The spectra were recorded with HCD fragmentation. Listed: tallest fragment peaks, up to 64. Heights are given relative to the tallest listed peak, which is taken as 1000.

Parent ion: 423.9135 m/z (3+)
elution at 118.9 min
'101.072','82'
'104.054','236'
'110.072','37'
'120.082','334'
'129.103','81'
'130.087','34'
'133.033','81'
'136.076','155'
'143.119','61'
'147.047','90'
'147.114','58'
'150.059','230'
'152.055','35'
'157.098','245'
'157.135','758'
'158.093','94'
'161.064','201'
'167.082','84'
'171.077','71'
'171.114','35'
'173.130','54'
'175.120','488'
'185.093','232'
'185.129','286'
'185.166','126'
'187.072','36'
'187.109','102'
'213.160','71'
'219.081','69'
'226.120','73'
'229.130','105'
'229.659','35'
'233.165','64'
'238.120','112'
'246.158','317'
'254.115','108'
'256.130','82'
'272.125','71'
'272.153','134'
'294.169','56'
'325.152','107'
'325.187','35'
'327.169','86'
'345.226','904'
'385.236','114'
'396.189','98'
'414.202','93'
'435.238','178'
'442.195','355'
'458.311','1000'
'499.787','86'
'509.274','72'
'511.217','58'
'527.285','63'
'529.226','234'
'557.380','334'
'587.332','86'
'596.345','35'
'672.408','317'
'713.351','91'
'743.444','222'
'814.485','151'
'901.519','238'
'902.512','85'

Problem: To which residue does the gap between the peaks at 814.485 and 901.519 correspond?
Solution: That is a gap of 87.034, so it matches serine (S) (residue mass 87.032).

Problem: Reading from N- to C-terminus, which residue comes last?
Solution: Arginine [R].

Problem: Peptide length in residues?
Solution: The peptide has 13 residues.

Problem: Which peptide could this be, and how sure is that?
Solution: AISPSAADVLVAR
Estimated probability: 99%

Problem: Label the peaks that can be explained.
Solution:
y1	175.120
y2	246.158
y3	345.226
y4	458.311
y4++	229.659
y5	557.380
y6	672.408
y7	743.444
y8	814.485
y9	901.519
y10++	499.787
b2	185.129
b6	527.285
b8	713.351
y1-NH3	158.093
y2-NH3	229.130
b6-H2O	509.274
a2	157.135
VA-CO internal	143.119
SP-CO internal	157.098
SP-H2O internal	167.082
VA internal	171.114
SP internal	185.093
VL-CO internal	185.166
AD internal	187.072
VL internal	213.160
PSA-H2O internal	238.120
SPS-H2O internal	254.115
PSA internal	256.130
SPS internal	272.125
PSAA internal	327.169
PSAAD internal	442.195

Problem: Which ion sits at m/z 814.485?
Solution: m/z: 814.485 | Ion: y8 | Description: the last 8 residues (AADVLVAR), charge 1+

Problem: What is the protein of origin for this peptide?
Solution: Tether containing UBX domain for GLUT4 (ASPSCR1, Q9BZE9), residues 480 to 492.